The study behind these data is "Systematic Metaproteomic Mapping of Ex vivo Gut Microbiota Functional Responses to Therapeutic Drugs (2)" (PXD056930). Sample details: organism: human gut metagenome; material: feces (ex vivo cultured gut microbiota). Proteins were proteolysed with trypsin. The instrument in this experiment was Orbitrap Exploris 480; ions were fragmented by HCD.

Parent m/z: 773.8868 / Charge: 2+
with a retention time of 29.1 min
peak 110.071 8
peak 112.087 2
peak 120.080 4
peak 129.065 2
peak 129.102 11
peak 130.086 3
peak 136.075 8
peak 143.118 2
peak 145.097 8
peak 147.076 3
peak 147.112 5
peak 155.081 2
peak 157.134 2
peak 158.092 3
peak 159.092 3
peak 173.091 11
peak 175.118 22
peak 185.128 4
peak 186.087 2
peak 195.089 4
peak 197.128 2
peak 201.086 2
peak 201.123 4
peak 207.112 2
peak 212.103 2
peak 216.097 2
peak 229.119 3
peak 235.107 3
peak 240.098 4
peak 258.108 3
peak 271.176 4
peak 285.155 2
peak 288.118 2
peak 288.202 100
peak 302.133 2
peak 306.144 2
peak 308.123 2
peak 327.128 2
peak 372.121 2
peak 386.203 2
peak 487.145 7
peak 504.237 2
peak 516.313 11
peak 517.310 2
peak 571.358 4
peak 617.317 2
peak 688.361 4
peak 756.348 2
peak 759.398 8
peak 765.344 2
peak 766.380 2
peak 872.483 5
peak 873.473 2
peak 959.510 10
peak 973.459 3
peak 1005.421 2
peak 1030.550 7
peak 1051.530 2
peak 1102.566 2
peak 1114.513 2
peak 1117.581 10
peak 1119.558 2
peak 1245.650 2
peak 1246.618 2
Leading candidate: TAEQSASIAAIEAER, probability 0.99
Modified residues: none
Calculated monoisotopic mass: 1545.7635 Da
Error: -2.9 ppm
Matched intensity: 29%
Observed mass: 1545.759 Da
Fragment annotation: 112.09 imm R-NH3 | 145.10 a2 | 155.08 b2-H2O | 158.09 y1-NH3 | 173.09 b2 | 175.12 y1 | 302.13 b3 | 504.24 y4 | 617.32 y5 | 688.36 y6 | 759.40 y7 | 872.48 y8 | 959.51 y9 | 1030.55 y10 | 1117.58 y11 | 1245.65 y12